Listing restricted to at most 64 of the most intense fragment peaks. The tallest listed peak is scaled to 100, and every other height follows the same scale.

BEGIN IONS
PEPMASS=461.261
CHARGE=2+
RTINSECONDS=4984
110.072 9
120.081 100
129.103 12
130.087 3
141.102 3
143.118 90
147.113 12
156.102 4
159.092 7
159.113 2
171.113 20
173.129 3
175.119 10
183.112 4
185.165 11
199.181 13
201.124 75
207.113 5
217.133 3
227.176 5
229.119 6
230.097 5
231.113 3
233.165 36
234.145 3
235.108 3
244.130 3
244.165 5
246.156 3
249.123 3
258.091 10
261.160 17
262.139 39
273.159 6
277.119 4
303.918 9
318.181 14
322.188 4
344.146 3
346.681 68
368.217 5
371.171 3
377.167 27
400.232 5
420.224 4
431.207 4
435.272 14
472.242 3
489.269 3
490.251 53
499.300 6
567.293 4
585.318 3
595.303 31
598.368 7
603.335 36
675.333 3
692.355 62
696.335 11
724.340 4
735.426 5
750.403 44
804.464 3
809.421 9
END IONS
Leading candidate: GLFIIDDK at M+1 (90%)
PTMs: none | Molecular formula: C43H69N9O13 | Monoisotopic mass: 919.5015 Da | Neutral mass: 920.507 Da (M+1 peak)
What each peak is: [(120.081, "imm(F)"), (129.103, "y1-H2O"), (130.087, "y1-NH3"), (143.118, "a2"), (147.113, "y1"), (171.113, "b2"), (199.181, "int(II-CO)"), (201.124, "int(ID-CO)"), (227.176, "int(II)"), (229.119, "int(ID)"), (233.165, "int(LF-CO)"), (244.130, "y2-H2O"), (261.160, "int(LF)"), (262.139, "y2"), (318.181, "b3"), (344.146, "int(IDD)"), (377.167, "y3"), (472.242, "y4-H2O"), (489.269, "int(FIID)"), (490.251, "y4"), (603.335, "y5"), (750.403, "y6")]

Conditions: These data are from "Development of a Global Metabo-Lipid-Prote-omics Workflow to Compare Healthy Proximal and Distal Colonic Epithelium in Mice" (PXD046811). Organism: Mus musculus. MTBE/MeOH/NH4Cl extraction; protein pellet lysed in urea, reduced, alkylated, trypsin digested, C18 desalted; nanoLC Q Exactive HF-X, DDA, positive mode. Proteins were subjected to digestion with trypsin. The spectra come from Q Exactive HF-X, and fragmentation was by HCD.